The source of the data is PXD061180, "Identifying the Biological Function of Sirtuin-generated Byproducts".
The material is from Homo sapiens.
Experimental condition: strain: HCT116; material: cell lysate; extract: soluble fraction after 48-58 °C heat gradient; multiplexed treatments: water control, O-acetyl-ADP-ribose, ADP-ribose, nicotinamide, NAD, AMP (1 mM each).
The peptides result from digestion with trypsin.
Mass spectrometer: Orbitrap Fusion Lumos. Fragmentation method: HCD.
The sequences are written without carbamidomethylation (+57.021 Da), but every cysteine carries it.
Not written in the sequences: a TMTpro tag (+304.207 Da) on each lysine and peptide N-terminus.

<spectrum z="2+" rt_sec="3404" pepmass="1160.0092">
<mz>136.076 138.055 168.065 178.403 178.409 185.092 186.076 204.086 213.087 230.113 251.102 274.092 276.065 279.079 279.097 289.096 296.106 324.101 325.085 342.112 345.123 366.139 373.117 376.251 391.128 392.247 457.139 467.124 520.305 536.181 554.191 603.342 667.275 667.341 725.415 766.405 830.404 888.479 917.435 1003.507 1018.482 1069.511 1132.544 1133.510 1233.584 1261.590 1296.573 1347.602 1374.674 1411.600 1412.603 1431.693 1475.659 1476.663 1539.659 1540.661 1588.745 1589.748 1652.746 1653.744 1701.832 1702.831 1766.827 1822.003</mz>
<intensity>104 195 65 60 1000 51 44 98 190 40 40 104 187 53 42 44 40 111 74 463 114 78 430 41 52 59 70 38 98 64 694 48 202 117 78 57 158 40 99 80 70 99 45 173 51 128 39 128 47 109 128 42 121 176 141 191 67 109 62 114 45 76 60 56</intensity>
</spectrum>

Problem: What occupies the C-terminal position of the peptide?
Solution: Tyrosine, Y.

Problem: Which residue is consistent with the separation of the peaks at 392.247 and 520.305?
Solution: The residue matching the gap of 128.058 is glutamine (Q), residue mass 128.059.

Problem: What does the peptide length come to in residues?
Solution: It has 16 residues.

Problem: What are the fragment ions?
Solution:
ion	m/z
Y immonium	136.076
y2-H2O	324.101
y2	342.112
PDC internal	373.117
b1	392.247
y3	457.139
b2	520.305
y4-H2O	536.181
y4	554.191
b3-CH4SO	603.342
y5	667.275
b3	667.341
b4-CH4SO	766.405
b4	830.404
b5	917.435
b6	1018.482
b7-CH4SO	1069.511
b7	1133.510
b8	1296.573
b9-CH4SO	1347.602
b9	1411.600
b9 13C	1412.603
b10-CH4SO	1475.659
b10-CH4SO 13C	1476.663
b10	1539.659
b10 13C	1540.661
b11-CH4SO	1588.745
b11-CH4SO 13C	1589.748
b11	1652.746
b11 13C	1653.744
b12-CH4SO	1701.832
b12-CH4SO 13C	1702.831

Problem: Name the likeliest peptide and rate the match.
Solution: {"SQM(+15.99)YSTDYDQILPDCY": "near certain"}

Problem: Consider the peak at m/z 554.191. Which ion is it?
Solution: You are looking at y4 at m/z 554.191, which corresponds to the last 4 residues (PDCY), charge 1+.